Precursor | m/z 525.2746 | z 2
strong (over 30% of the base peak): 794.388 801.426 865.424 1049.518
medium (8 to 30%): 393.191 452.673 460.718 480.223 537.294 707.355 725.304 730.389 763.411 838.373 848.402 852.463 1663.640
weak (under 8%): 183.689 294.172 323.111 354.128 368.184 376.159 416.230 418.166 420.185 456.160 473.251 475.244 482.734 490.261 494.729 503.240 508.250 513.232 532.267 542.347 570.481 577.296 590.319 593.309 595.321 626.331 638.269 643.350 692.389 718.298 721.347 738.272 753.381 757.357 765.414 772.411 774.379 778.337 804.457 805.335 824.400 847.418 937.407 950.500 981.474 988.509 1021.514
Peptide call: AIASNISM(+15.99)AR
How sure: very strong
Modifications: oxidation on M8; Molecular formula: C42H76N14O15S; Precursor error: +1.1 ppm; Explained intensity: 46%; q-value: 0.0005; Stretches of unproven order: A1-I2, M8-R10
What each peak is: 376.159 [y3-NH3]; 393.191 [y3]; 416.230 [y4-CH4SO]; 480.223 [y4]; 593.309 [y5]; 643.350 [y6-CH4SO]; 707.355 [y6]; 730.389 [y7-CH4SO]; 794.388 [y7]; 801.426 [y8-CH4SO]; 847.418 [y8-H2O]; 848.402 [y8-NH3]; 865.424 [y8]

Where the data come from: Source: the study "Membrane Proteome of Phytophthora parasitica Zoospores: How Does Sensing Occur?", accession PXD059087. Taxonomy: Phytophthora nicotianae. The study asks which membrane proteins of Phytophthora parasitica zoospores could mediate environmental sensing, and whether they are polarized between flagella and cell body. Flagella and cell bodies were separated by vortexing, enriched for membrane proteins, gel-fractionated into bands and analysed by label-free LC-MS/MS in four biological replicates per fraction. Flagella and cell bodies separated, membrane proteins enriched (Mem-PER kit), SDS-PAGE gel bands trypsin-digested, C18 desalted; nanoElute C18 Aurora column, timsTOF Pro, positive DDA-PASEF, PEAKS label-free quantification. Experimental condition: material: zoospore flagella membrane fraction; time: zoospore stage; medium: V8 liquid medium, then 2% water agar for 7 days, zoospores released in water; extract: membrane-enriched (Mem-PER), SDS-PAGE gel band in-gel tryptic digest. Enzyme used for proteolysis: trypsin. Instrument = timsTOF Pro.